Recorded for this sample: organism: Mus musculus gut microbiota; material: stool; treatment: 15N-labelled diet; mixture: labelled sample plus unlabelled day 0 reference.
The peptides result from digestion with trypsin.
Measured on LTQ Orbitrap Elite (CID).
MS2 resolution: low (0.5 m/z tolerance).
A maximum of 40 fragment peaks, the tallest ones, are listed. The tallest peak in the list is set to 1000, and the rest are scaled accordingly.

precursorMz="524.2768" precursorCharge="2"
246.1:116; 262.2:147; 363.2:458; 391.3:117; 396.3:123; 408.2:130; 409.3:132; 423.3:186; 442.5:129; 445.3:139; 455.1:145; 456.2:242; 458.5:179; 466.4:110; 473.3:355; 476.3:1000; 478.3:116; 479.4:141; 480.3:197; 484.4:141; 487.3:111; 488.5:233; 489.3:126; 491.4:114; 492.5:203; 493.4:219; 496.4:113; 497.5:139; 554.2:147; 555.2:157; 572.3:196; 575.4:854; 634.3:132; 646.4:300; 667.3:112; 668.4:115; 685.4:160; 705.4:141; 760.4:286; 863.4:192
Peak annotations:
y4+ 476.3
y5+ 575.4
y3+ 363.2
b5+ 473.3
y6+ 646.4
y7+ 760.4
b5-NH3+ 456.2
b6+ 572.3
b7+ 685.4
b6-NH3+ 555.2
y2+ 262.2
b6-H2O+ 554.2
y8++ or a5+ 445.3
b7-NH3+ 668.4
b7-H2O+ 667.3
Proposed peptides:
1. ASENAVLTSR | almost certain, 99%
Mods: none | Calculated monoisotopic mass: 1046.5356 Da | Error: +3.3 ppm | Bonds covered: 6 of 9 | Neutral mass: 1046.539 Da | Order not shown by the fragments: A1-E3, S9-R10